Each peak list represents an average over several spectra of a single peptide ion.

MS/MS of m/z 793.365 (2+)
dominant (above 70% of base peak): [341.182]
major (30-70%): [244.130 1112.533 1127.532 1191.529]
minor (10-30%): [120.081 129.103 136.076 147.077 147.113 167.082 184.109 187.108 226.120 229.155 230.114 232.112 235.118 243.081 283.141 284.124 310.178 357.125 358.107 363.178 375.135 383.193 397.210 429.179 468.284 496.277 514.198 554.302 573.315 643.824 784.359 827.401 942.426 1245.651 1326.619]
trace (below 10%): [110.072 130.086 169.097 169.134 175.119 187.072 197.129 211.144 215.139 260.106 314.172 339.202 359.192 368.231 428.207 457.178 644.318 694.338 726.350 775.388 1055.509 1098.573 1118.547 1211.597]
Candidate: QMDVGLDTGDMLYK (0.99)
Mods: none; Monoisotopic mass: 1584.7164 Da; Protein match: Methionyl-tRNA formyltransferase (fmt, P23882); Species: Escherichia coli; Order taken from the database: Q1-M2, G9-D10, M11-L12
Peaks accounted for: y10 = 1112.53; y8 = 942.43; precursor-H2O++ = 784.36; b3-H2O = 357.13; y7 = 827.40; b3-NH3 = 358.11; y1-H2O = 129.10; y1 = 147.11; y2 = 310.18; b5-NH3 = 514.20; a2 = 232.11; b2-NH3 = 243.08; immonium Y = 136.08; b3 = 375.14; y4 = 554.30; y12 = 1326.62; y6 = 726.35; y9 = 1055.51; y1-NH3 = 130.09; b2 = 260.11; y11 = 1211.60; b4-NH3 = 457.18; b6 = 644.32

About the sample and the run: The sample was sourced from Escherichia coli. Fragmentation technique: HCD.